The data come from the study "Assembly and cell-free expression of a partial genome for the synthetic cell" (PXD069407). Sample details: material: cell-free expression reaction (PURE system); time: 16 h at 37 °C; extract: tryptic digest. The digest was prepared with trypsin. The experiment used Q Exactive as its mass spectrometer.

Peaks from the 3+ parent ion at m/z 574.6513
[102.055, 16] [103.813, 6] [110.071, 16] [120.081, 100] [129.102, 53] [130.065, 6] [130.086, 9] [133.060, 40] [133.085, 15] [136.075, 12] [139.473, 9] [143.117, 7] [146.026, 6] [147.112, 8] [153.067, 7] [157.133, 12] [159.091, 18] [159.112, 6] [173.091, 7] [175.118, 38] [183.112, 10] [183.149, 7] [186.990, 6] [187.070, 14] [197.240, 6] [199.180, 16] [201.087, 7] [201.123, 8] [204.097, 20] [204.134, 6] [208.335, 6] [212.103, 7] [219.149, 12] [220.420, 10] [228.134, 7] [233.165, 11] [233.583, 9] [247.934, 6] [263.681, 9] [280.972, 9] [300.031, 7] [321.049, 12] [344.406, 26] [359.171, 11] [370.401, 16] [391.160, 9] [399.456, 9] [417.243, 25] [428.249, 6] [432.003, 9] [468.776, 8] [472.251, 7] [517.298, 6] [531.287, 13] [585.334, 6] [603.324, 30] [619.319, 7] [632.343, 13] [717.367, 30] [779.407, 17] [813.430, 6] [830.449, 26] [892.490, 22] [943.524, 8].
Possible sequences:
- LKFDGAFIINWLER, very high
PTMs: none
Chemical formula: C83H124N20O20
Error: +1.2 ppm
Bonds covered: 7 of 13
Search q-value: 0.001
From protein: DNA polymerase (2, P03680)
Neutral mass: 1720.932 Da
Termini: one end was not made by the enzyme
Peaks accounted for:
120.08	imm F
175.12	y1
603.32	y4
717.37	y5
830.45	y6
417.24	y3
892.49	b8
159.09	imm W
779.41	b7
102.06	imm E
632.34	b6
391.16	int. FDGA
943.52	y7
813.43	y6-NH3